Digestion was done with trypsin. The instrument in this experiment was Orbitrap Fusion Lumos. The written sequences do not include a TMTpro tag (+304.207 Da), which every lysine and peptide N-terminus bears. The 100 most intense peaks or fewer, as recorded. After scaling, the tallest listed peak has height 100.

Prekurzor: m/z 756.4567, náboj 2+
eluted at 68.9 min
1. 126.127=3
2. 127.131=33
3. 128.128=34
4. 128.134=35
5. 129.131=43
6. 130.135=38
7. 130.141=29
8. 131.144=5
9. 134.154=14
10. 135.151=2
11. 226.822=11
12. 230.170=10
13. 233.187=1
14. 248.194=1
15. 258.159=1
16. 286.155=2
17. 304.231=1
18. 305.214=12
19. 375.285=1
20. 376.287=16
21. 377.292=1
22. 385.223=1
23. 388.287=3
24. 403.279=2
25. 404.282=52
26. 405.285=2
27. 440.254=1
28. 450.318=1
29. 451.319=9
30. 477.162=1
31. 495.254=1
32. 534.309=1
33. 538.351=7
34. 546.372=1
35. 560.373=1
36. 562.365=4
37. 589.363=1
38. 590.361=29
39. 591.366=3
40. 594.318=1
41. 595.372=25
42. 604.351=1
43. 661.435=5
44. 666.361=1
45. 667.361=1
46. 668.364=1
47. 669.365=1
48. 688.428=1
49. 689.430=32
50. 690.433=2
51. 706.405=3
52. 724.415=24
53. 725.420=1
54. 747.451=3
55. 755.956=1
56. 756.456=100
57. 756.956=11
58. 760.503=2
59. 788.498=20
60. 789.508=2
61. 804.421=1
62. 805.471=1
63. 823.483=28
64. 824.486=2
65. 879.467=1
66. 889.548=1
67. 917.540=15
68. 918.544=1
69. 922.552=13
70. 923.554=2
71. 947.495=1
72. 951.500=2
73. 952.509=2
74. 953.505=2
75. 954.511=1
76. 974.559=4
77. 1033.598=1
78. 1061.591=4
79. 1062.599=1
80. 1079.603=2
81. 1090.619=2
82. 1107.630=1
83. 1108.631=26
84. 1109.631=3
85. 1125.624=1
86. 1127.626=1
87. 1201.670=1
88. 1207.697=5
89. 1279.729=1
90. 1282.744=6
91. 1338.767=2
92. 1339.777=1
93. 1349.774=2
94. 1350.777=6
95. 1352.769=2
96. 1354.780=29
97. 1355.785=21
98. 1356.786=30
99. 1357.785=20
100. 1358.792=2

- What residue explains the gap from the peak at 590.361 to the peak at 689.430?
  Taking the difference yields 99.069, in agreement with valine (V), residue mass 99.068.

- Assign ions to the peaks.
    126.127 reporter
  127.131 reporter
  128.128 reporter
  128.134 reporter
  129.131 reporter
  130.135 reporter
  130.141 reporter
  131.144 reporter
  134.154 reporter
  135.151 reporter
  258.159 int WV-CO
  286.155 int WV
  305.214 intact tag
  376.287 a1
  377.292 a1 13C
  385.223 int WVV
  404.282 b1
  405.285 b1 13C
  451.319 y1
  538.351 y2
  562.365 a2
  590.361 b2
  591.366 b2 13C
  595.372 y3
  661.435 a3
  689.430 b3
  690.433 b3 13C
  706.405 y4-H2O
  724.415 y4
  725.420 y4 13C
  747.451 parent-H2O²⁺
  756.456 parent²⁺
  756.956 parent²⁺ 13C
  760.503 a4
  788.498 b4
  789.508 b4 13C
  805.471 y5-H2O
  823.483 y5
  824.486 y5 13C
  889.548 a5
  917.540 b5
  918.544 b5 13C
  922.552 y6
  923.554 y6 13C
  974.559 b6
  1033.598 a7
  1061.591 b7
  1062.599 b7 13C
  1090.619 y7-H2O
  1108.631 y7
  1109.631 y7 13C

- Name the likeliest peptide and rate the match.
  VWVVEGSK (prob. 99%)

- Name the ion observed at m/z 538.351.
  The signal at m/z 538.351 corresponds to y2, namely the last 2 residues (SK), charge 1+.